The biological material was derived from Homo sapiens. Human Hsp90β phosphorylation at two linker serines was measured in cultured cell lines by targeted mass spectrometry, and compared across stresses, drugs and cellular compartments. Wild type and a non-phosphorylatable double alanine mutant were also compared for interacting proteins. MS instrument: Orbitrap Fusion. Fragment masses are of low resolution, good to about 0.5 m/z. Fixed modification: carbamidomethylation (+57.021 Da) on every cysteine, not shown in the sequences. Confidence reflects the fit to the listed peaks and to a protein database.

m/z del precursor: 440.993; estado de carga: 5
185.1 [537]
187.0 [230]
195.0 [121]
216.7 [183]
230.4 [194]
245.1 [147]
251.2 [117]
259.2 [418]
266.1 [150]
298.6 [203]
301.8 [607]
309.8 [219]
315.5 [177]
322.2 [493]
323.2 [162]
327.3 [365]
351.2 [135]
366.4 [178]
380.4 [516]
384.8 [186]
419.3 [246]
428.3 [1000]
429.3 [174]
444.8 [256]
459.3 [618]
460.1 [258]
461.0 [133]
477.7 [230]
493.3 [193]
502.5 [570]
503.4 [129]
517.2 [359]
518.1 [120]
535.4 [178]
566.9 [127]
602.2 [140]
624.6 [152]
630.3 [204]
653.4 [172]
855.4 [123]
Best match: HQGHGIEEDEDVSDGHHHR[Label:13C(6)15N(4)]
Estimated probability: 99%
Molecular formula: C82[13C]6H127N29[15N]4O34; Monoisotopic mass: 2199.9306 Da; Cleavages seen: 15 of 18; Source protein: Sarcoplasmic reticulum histidine-rich calcium-binding protein (HRC, P23327); Residues: 273-291; Species: Homo sapiens; Measured neutral mass: 2199.929 Da; Order taken from the database: H1-Q2, G3-G5
Peaks accounted for:
185.1: y1
259.2: b5++
266.1: b2
298.6: y4++
322.2: y2
327.3: y5++
380.4: b7++
384.8: y6++
428.3: y7++
444.8: b8++
459.3: y3
460.1: y3 isotope
493.3: b9-H2O++
502.5: b9++
517.2: b5
518.1: b5 isotope
535.4: y9++
566.9: b10++
624.6: b11++
630.3: b6
653.4: y5
855.4: y7